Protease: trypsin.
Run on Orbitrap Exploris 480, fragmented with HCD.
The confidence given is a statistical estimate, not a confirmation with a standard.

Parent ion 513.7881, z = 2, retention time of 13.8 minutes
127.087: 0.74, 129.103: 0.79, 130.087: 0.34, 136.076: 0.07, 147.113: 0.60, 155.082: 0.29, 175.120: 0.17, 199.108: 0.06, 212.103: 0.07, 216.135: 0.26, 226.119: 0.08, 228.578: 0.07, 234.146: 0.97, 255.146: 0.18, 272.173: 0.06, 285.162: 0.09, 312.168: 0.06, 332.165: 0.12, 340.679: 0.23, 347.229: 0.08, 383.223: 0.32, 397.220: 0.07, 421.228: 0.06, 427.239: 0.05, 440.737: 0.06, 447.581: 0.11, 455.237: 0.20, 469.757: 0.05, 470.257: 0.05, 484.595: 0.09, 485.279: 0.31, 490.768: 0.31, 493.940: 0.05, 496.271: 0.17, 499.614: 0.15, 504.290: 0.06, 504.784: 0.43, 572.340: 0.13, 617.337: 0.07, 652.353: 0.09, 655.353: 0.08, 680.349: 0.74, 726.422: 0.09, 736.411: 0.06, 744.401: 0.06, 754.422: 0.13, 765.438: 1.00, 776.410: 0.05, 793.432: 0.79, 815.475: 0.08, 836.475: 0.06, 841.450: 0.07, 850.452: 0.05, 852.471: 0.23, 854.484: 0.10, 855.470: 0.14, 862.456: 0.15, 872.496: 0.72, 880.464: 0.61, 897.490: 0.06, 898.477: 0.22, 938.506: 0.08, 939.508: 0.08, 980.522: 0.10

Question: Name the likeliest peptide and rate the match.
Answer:
- GPGSRPQISK, 0.99

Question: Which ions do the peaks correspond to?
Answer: 147.11 is y1 +K; 234.15 is y2 +S; 347.23 is y3 +I; 572.34 is y5 +PQ; 815.48 is y7 +SR; 872.50 is y8 +G; 485.28 is y9²⁺ +P; 155.08 is b2 +GP; 212.10 is b3 +G; 455.24 is b5 +SR; 680.35 is b7 +PQ; 340.68 is b7²⁺; 793.43 is b8 +I; 397.22 is b8²⁺; 880.46 is b9 +S; 440.74 is b9²⁺; 129.10 is y1-H2O; 130.09 is y1-NH3; 216.14 is y2-H2O; 854.48 is y8-H2O; 855.47 is y8-NH3; 332.17 is b7-NH3²⁺; 776.41 is b8-NH3; 862.46 is b9-H2O; 127.09 is a2; 427.24 is a5; 652.35 is a7; 765.44 is a8; 852.47 is a9; 504.78 is precursor-H2O²⁺; 226.12 is internal-PQ

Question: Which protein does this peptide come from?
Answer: Trinucleotide repeat-containing gene 6A protein (TNRC6A, Q8NDV7), residues 1258 to 1267.